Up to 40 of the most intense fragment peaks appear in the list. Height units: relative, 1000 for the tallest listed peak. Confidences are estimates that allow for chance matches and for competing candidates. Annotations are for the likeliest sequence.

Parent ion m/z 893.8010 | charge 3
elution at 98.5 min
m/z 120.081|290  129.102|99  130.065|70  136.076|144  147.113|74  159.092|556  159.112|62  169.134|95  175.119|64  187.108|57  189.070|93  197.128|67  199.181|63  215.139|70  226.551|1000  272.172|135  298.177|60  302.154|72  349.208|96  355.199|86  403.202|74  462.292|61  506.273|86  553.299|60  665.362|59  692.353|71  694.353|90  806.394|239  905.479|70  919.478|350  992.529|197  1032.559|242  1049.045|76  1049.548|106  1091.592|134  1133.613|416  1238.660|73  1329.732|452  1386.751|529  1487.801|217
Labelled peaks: imm F 120.081; y1-H2O 129.102; y1 147.113; imm W 159.092; a2 159.112; b2 187.108; y3 349.208; y4 462.292; internal PGDLGI 553.299; y9 992.529; y10 1091.592; y11 1238.660
Peptide: SVWPGDLGISLSTQFVSTNDIITTK (90%)
PTMs: none | Elemental formula: C120H191N29O40 | Theoretical neutral mass: 2678.3803 Da | Mass error: +0.3 ppm | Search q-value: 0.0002 | Neutral mass: 2678.381 Da | Order not shown by the fragments: S1-V2, W3-Q14, S17-I21

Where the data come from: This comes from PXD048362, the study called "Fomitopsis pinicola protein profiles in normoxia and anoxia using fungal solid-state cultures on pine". The sample was obtained from Fomitopsis pinicola. Proteins were cut into peptides with trypsin. Spectra were acquired on Orbitrap Exploris 480.